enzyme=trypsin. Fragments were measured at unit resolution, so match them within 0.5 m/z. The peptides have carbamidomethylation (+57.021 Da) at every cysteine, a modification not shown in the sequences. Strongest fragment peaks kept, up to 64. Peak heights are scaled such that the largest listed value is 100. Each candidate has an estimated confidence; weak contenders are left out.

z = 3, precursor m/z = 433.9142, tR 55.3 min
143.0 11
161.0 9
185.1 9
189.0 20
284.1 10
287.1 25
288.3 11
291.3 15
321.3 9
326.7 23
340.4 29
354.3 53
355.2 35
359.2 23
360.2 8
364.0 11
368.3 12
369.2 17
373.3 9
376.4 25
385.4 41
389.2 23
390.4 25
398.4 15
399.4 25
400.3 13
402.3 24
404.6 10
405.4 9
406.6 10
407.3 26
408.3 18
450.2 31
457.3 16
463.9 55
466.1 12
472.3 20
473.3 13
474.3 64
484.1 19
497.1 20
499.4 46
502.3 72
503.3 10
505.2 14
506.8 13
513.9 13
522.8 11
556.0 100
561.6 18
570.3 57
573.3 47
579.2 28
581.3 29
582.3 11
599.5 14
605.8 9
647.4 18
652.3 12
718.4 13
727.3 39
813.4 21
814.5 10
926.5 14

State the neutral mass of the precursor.
1298.721 Da, from (m/z − 1.00728) × 3.

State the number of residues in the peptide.
12 residues in total.

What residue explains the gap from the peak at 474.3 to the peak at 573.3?
They sit 99.0 apart, and that matches valine (V) (residue mass 99.1).

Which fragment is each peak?
- 143.0: b(2)
- 359.2: y(3)
- 369.2: b(4)
- 402.3: y(7)^2+
- 457.3: y(4)-NH3 or y(8)-H2O^2+
- 474.3: y(4)
- 497.1: b(5)
- 506.8: b(10)^2+
- 522.8: y(9)^2+
- 573.3: y(5)
- 727.3: b(7)

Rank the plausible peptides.
AAILQTEVDALR, probability 0.99

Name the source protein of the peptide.
ERC protein 2 (Erc2, Q6PH08, Mus musculus), residues 485 to 496 (not unique: other genes encoding it, 3).

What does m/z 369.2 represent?
The signal at m/z 369.2 is annotated b(4): the first 4 residues (AAIL), charge 1+.